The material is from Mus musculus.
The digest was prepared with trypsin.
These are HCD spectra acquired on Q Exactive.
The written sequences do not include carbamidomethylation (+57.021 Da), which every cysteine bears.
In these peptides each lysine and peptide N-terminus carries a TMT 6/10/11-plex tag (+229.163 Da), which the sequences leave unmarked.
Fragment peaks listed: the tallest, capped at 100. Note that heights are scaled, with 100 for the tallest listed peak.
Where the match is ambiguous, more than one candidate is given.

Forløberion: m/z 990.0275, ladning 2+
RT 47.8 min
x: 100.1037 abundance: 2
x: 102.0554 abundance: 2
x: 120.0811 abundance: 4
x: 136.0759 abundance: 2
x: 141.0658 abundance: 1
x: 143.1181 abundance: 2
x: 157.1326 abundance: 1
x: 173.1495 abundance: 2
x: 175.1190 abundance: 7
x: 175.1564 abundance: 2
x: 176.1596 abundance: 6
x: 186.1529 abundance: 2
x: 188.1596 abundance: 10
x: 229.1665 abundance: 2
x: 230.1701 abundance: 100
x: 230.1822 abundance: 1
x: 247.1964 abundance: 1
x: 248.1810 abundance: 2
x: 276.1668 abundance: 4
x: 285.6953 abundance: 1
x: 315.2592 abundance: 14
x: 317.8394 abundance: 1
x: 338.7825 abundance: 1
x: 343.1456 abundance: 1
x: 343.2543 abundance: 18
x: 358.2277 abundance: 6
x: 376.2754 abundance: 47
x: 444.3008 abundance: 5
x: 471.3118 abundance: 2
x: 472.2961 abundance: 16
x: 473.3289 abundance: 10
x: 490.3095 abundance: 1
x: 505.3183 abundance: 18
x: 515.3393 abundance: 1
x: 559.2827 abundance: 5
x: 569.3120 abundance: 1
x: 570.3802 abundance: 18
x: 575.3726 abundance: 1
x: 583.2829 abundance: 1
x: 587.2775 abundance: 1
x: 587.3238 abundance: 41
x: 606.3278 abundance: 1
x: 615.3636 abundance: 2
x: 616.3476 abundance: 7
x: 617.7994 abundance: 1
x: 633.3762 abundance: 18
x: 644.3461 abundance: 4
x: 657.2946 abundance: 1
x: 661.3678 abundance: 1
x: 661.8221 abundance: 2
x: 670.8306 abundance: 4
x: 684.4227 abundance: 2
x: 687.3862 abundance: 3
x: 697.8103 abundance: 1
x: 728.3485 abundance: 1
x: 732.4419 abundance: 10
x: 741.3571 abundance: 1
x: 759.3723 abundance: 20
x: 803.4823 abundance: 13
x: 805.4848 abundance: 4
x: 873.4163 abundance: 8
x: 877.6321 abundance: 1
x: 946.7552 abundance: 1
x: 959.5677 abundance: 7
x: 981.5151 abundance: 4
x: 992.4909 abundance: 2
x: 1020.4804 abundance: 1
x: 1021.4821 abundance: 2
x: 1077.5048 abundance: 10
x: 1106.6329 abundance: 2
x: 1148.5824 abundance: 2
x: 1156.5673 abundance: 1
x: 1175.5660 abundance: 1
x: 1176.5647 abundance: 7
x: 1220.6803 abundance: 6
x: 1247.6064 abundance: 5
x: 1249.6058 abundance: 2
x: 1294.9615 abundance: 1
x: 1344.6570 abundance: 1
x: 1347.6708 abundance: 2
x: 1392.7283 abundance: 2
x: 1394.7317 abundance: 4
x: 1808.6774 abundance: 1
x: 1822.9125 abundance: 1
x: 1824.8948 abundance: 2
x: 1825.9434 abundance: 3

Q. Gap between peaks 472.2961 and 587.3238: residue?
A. Gap: 115.0277 | Match: aspartate (D) | Residue mass: 115.0269

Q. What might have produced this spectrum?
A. IEDGN[Deamidated]NFGVAVQEK
Chance of being right: 99%

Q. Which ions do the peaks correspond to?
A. 230.1701 = cleaved tag; 376.2754 = y1; 587.3238 = b3; 759.3723 = b5; 633.3762 = y3; 343.2543 = b1; 505.3183 = y2; 472.2961 = b2; 315.2592 = a1; 803.4823 = y5; 1077.5048 = b8; 732.4419 = y4; 873.4163 = b6; 959.5677 = y7; 1176.5647 = b9; 616.3476 = y3-NH3; 1220.6803 = y9; 444.3008 = a2; 1247.6064 = b10; 981.5151 = precursor-NH3 2+; 120.0811 = immonium F; 644.3461 = b4; 992.4909 = a7; 1106.6329 = y8; 102.0554 = immonium E; 615.3636 = y3-H2O; 1392.7283 = y11; 1148.5824 = a9; 1020.4804 = b7; 741.3571 = b5-H2O; 569.3120 = b3-H2O

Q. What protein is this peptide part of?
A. Proteasome activator complex subunit 1 (Psme1, P97371), residues 142 to 155.

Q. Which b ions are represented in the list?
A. b1, b2, b3, b4, b5, b6, b7, b8, b9 and b10.